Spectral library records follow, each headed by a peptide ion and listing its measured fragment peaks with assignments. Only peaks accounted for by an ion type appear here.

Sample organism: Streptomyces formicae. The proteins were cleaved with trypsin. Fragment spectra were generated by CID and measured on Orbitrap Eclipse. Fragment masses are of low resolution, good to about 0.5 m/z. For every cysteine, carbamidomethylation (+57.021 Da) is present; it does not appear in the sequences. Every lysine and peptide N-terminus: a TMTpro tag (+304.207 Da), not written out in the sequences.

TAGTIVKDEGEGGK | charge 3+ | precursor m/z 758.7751
565.33 206 y3
635.25 137 b4
640.44 483 b7^2+
697.88 999 b8^2+
733.50 96 y5-H2O
748.30 119 b5
751.40 191 y5
847.45 170 b6
848.50 96 b6 isotope
855.47 156 b11^2+
880.48 808 y6
881.43 536 y6 isotope
935.45 152 y13^2+
995.43 278 y7
996.53 224 y7 isotope
ID confidence: 99%

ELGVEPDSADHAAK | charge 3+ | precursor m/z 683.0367
365.72 354 y4^2+
451.33 445 y1
452.24 93 y1 isotope
502.26 663 y7^2+
522.38 999 y2
523.34 136 y2 isotope
547.45 68 b2
593.42 753 y3
594.37 123 y3 isotope
599.28 102 y9-H2O^2+
604.37 97 b3
608.31 618 y9^2+
703.39 178 b4
727.84 503 b11^2+
730.41 111 y4
763.36 633 b12^2+
798.85 389 b13^2+
807.34 160 y13^2+
832.49 556 b5
833.45 165 b5 isotope
1044.55 433 b7
1045.58 161 b7 isotope
1215.60 73 y9
1317.62 387 b10
1318.66 159 b10 isotope
ID confidence: 99%